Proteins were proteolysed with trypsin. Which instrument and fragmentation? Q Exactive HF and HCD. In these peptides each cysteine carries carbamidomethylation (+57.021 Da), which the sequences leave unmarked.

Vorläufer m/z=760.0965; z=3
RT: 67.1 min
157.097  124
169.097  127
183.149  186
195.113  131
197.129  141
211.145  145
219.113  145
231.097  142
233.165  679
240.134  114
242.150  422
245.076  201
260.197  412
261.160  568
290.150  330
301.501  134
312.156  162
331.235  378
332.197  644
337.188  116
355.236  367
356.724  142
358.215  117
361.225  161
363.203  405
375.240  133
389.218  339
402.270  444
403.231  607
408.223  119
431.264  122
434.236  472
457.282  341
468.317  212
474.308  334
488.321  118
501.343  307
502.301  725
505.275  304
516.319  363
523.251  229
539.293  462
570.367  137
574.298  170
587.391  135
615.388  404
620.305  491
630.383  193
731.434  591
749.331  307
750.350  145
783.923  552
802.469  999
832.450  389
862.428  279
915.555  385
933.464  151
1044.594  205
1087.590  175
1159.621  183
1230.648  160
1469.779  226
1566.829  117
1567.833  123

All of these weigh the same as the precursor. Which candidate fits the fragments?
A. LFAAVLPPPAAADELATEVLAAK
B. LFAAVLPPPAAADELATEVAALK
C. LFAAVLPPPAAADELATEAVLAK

B (LFAAVLPPPAAADELATEVAALK). Matched b and y fragment ions: 18 for A, 20 for B and 18 for C.

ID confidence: 99%
Fragment matches:
internal PA 169.097
internal LP-28 183.149
internal PP 195.113
internal LP 211.145
internal FA 219.113
internal TE 231.097
a2 233.165
internal PAA 240.134
internal AAV 242.150
internal DE 245.076
y2 260.197
b2 261.160
internal FAA 290.150
y3 331.235
b3 332.197
internal PPAA 337.188
internal AAVL 355.236
internal PPPA 363.203
a4 375.240
internal FAAV 389.218
y4 402.270
b4 403.231
internal PPAAA 408.223
a5 474.308
y5 501.343
b5 502.301
internal PPPAAA 505.275
internal PPAAAD 523.251
a6 587.391
b6 615.388
y6 630.383
y7 731.434
y16^2+ 783.923
y8 802.469
y17^2+ 832.450
y9 915.555
y10 1044.594
y11 1159.621
y12 1230.648
y15 1469.779
y16 1566.829
y16 iso1 1567.833